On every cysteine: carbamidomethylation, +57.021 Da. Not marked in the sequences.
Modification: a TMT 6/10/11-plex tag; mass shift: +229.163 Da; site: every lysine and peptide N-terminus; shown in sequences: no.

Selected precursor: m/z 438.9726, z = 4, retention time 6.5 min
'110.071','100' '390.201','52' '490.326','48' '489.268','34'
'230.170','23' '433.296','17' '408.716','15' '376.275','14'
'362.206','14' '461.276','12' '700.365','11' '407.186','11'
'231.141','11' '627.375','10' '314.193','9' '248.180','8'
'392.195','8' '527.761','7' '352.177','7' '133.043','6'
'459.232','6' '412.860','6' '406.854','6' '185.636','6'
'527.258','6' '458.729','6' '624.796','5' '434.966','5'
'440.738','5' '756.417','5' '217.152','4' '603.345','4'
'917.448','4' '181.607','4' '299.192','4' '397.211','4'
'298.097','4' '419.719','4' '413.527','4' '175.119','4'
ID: CVPNHCEHGGK
Estimated confidence: almost certain
PTMs: only the fixed ones
Elemental formula: C67[13C]8H119N21[15N]2O21S2
Calculated monoisotopic mass: 1751.8601 Da
Error: +0.7 ppm
Intensity explained: 66%
Protein: Contactin-associated protein-like 2 (CNTNAP2, Q9UHC6)
Peak annotations:
'110.071','100'(imm. H) '390.201','52'(b1) '490.326','48'(none) '489.268','34'(b2)
'230.170','23'(whole tag) '433.296','17'(y2) '408.716','15'(none) '376.275','14'(y1)
'362.206','14'(a1) '461.276','12'(a2) '700.365','11'(b4) '407.186','11'(none)
'231.141','11'(none) '627.375','10'(y4) '314.193','9'(y4++) '248.180','8'(none)
'392.195','8'(none) '527.761','7'(y7++ isotope) '352.177','7'(none) '133.043','6'(imm. C(cam))
'459.232','6'(y6++ isotope) '412.860','6'(none) '406.854','6'(none) '185.636','6'(none)
'527.258','6'(y7++) '458.729','6'(y6++) '624.796','5'(none) '434.966','5'(none)
'440.738','5'(none) '756.417','5'(y5) '217.152','4'(y2++) '603.345','4'(none)
'917.448','4'(none) '181.607','4'(none) '299.192','4'(none) '397.211','4'(none)
'298.097','4'(int(HC)) '419.719','4'(none) '413.527','4'(none) '175.119','4'(none)

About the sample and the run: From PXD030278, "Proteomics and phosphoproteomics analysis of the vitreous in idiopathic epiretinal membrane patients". The specimen is from Homo sapiens. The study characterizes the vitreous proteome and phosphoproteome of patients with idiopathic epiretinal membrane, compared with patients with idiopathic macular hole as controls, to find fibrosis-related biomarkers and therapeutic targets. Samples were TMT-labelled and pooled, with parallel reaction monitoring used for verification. Conditions of this sample: material: vitreous humor. Enzymatic digestion was performed using trypsin. Instrument: Orbitrap Exploris 480 (fragmentation by HCD).